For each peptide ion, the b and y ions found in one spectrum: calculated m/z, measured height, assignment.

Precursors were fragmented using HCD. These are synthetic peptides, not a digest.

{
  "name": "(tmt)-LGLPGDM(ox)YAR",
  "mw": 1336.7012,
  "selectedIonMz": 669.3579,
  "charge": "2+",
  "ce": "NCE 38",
  "peakList": {"175.119": [47, "y1"], "246.156": [8, "y2"], "343.254": [37, "b1"], "400.276": [57, "b2"], "409.219": [9, "y3"], "513.360": [100, "b3"], "556.255": [14, "y4"], "610.413": [1, "b4"], "667.434": [4, "b5"], "728.303": [1, "y6"], "782.461": [64, "b6"], "825.356": [8, "y7"], "929.496": [5, "b7"], "995.461": [5, "y9"], "1092.560": [1, "b8"], "1163.597": [2, "b9"]}
}

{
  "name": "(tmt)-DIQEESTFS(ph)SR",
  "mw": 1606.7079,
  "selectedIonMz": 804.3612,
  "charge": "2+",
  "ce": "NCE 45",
  "peakList": {"175.119": [35, "y1"], "262.151": [16, "y2"], "345.197": [100, "b1"], "458.281": [28, "b2"], "586.340": [31, "b3"], "715.382": [23, "b4"], "844.425": [15, "b5"], "931.457": [5, "b6"]}
}

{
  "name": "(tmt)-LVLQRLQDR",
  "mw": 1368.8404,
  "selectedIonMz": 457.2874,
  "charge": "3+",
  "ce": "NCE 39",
  "peakList": {"175.119": [100, "y1"], "266.148": [2, "y4++"], "290.146": [10, "y2"], "343.254": [53, "b1"], "344.198": [3, "y5++"], "408.228": [3, "y6++"], "418.204": [27, "y3"], "420.287": [22, "b5++"], "442.323": [97, "b2"], "464.770": [7, "y7++"], "476.829": [5, "b6++"], "514.304": [17, "y8++"], "531.289": [36, "y4"], "540.858": [13, "b7++"], "555.407": [38, "b3"], "598.372": [51, "b8++"], "683.465": [8, "b4"]}
}

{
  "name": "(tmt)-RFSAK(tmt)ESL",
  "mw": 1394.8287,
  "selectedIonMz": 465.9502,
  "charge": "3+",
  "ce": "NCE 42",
  "peakList": {"132.102": [83, "y1"], "193.639": [67, "b1++"], "219.134": [69, "y2"], "267.173": [19, "b2++"], "310.690": [16, "b3++"], "346.208": [13, "b4++"], "386.271": [54, "b1"], "524.837": [12, "b5++"], "589.358": [5, "b6++"], "620.372": [91, "b3"], "691.409": [100, "b4"], "705.434": [23, "y4"], "776.472": [14, "y5"], "863.504": [18, "y6"], "1010.572": [12, "y7"]}
}

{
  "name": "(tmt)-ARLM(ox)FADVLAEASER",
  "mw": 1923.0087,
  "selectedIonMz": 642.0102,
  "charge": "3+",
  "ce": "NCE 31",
  "peakList": {"175.119": [100, "y1"], "462.231": [75, "y4"], "525.784": [100, "b7++"], "575.318": [25, "b8++"], "591.273": [50, "y5"], "631.860": [50, "b9++"], "662.310": [100, "y6"], "667.379": [25, "b10++"], "731.900": [25, "b11++"], "775.394": [50, "y7"], "874.463": [50, "y8"], "875.456": [50, "b14++"]}
}

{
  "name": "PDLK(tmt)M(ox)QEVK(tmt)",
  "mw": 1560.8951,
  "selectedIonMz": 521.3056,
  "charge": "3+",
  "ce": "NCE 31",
  "peakList": {"213.087": [53, "b2"], "238.176": [2, "y2++"], "326.171": [15, "b3"], "342.218": [65, "b4++"], "366.726": [2, "y4++"], "376.276": [81, "y1"], "415.736": [29, "b5++"], "440.244": [10, "y5++"], "475.344": [100, "y2"], "479.765": [26, "b6++"], "544.286": [35, "b7++"], "593.821": [8, "b8++"], "604.387": [80, "y3"], "618.873": [33, "y6++"], "675.415": [23, "y7++"], "683.429": [28, "b4"], "732.445": [39, "y4"], "732.928": [30, "y8++"], "830.464": [5, "b5"], "879.481": [11, "y5"]}
}

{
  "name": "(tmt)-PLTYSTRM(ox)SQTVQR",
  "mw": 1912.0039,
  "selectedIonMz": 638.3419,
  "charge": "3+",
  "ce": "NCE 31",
  "peakList": {"175.119": [100, "y1"], "303.178": [11, "y2"], "402.246": [11, "y3"], "440.307": [14, "b2"], "503.294": [20, "y4"], "524.803": [34, "b7++"], "541.355": [25, "b3"], "598.321": [12, "b8++"], "605.304": [5, "y10++"], "631.352": [34, "y5"], "704.418": [30, "b4"], "705.866": [12, "b10++"], "718.384": [36, "y6"], "737.359": [12, "y12++"], "756.390": [32, "b11++"], "791.450": [20, "b5"], "793.901": [7, "y13++"], "805.924": [41, "b12++"], "865.420": [18, "y7"], "869.953": [64, "b13++"], "892.498": [7, "b6"]}
}

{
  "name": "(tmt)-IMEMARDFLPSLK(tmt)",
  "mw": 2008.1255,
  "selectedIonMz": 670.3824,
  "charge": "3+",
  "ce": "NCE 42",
  "peakList": {"337.226": [10, "y4++"], "343.254": [30, "b1"], "376.276": [47, "y1"], "474.295": [14, "b2"], "481.262": [8, "b6++"], "489.360": [26, "y2"], "538.775": [40, "b7++"], "576.392": [31, "y3"], "603.337": [34, "b3"], "612.309": [11, "b8++"], "638.385": [3, "y9++"], "668.851": [11, "b9++"], "673.445": [100, "y4"], "703.905": [11, "y10++"], "734.378": [22, "b4"], "760.894": [8, "b11++"], "768.426": [4, "y11++"], "786.529": [7, "y5"], "805.415": [17, "b5"], "833.947": [16, "y12++"], "933.597": [7, "y6"], "1048.624": [4, "y7"], "1076.543": [4, "b7"], "1223.611": [3, "b8"], "1336.695": [2, "b9"]}
}